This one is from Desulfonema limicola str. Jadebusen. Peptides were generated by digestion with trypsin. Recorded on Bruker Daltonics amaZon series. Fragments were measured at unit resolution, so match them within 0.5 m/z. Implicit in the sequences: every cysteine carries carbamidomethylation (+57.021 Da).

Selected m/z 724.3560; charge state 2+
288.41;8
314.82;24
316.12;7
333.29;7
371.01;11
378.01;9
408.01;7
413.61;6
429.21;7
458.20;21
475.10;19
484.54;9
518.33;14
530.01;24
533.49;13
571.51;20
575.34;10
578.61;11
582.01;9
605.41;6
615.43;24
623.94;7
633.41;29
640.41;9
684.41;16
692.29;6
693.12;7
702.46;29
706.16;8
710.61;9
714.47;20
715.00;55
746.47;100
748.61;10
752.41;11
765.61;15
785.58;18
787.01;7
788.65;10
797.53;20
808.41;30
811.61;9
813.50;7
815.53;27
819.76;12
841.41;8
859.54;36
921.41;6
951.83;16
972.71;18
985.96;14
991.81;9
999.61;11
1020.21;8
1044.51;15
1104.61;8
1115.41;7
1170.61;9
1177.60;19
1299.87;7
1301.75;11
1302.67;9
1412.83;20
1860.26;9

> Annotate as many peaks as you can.
ion	m/z
y3	333.29
y5	518.33
y6	633.41
y7	746.47
y8	859.54
y9	972.71
b7	702.46
b8	815.53
b10	1044.51
b13	1301.75
y3-NH3	316.12
b5-H2O	458.20
b7-H2O	684.41
b8-H2O	797.53
y12^2 or y6-H2O	615.43
prec-H2O^2	715.00
b13+i	1302.67

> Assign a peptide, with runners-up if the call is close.
SMGAEIIIDNAGEK (confidence 99%)

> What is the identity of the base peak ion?
The signal at m/z 746.47 is annotated y7: the last 7 residues (IDNAGEK), charge 1+.

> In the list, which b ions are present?
b7, b8, b10 and b13.

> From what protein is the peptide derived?
Peptidase T (pepT, A0A975BAN2), residues 37 to 50.